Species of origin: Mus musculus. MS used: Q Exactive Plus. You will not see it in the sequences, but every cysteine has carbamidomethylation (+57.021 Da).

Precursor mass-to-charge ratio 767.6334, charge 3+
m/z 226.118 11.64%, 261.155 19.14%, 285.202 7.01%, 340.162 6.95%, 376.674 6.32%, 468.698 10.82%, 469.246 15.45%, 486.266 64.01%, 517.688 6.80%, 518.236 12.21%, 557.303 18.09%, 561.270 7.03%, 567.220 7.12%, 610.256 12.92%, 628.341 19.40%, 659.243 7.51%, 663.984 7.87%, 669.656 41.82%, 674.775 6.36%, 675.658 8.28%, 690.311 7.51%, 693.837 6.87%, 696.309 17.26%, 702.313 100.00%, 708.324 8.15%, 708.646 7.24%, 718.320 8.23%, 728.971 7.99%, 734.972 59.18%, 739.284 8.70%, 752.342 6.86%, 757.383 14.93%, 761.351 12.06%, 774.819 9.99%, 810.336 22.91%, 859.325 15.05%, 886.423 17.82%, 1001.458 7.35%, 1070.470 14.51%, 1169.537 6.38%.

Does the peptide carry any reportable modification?
Yes. Modification entry: phosphorylation on S3, phosphorylation on S7 and phosphorylation on S10.

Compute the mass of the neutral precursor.
2299.878 Da, where the mass equals 3 times (m/z − 1.00728).

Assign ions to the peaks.
y4: 486.27
p-H3PO4+++: 734.97
y6: 628.34
y2: 261.16
y5: 557.30
y8: 886.42
b15-H3PO4++: 859.33
y7: 757.38
y10-H3PO4: 1070.47
b9-H3PO4++: 518.24
internal-PQ: 226.12
b8-H3PO4++: 468.70
b11-H3PO4++: 659.24
y9: 1001.46
b9++: 567.22
b2: 285.20
internal-PQN: 340.16
b6: 752.34
b8++: 517.69
y11-H3PO4: 1169.54
b6++: 376.67

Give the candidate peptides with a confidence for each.
KRS[Phospho]KGDS[Phospho]DVS[Phospho]DEEAAPQNK
Certainty: 0.99